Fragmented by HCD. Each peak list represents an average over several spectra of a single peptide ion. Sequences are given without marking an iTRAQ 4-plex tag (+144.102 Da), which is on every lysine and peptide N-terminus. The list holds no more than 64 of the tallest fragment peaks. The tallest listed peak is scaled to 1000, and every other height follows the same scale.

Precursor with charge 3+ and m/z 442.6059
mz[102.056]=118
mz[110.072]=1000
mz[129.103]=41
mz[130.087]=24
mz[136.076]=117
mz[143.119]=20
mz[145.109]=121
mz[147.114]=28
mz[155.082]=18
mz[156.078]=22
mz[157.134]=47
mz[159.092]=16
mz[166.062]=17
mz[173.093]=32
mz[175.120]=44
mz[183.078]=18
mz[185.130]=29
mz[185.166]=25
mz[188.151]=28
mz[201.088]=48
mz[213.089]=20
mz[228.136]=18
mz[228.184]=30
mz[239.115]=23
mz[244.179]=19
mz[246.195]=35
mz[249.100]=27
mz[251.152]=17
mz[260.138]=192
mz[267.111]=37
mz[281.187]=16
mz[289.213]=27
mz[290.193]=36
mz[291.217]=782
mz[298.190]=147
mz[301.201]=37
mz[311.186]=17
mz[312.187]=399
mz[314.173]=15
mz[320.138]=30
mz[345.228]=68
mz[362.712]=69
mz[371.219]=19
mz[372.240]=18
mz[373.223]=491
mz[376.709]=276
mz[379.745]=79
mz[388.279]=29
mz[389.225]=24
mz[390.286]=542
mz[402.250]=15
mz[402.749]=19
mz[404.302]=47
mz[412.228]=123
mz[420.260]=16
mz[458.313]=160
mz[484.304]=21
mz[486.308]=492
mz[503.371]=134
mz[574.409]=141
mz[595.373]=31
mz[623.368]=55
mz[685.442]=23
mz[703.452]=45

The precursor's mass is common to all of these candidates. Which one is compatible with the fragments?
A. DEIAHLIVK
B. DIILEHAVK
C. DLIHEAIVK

DLIHEAIVK, labeled C.

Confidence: 99%
Peaks accounted for:
mz,ion
110.072,imm H
291.217,y1
390.286,y2
486.308,b3
373.223,b2
312.187,b4²⁺
376.709,b5²⁺
260.138,b1
458.313,a3
574.409,y4
503.371,y3
412.228,b6²⁺
145.109,tag ion
102.056,imm E
345.228,a2
623.368,b4
201.088,internal EA
157.134,internal AI-CO
703.452,y5
267.111,internal HE
173.093,internal EA-CO
595.373,a4
185.130,internal AI
249.100,internal HE-H2O
685.442,y5-H2O
239.115,internal HE-CO
183.078,internal EA-H2O
251.152,internal IH
314.173,internal EAI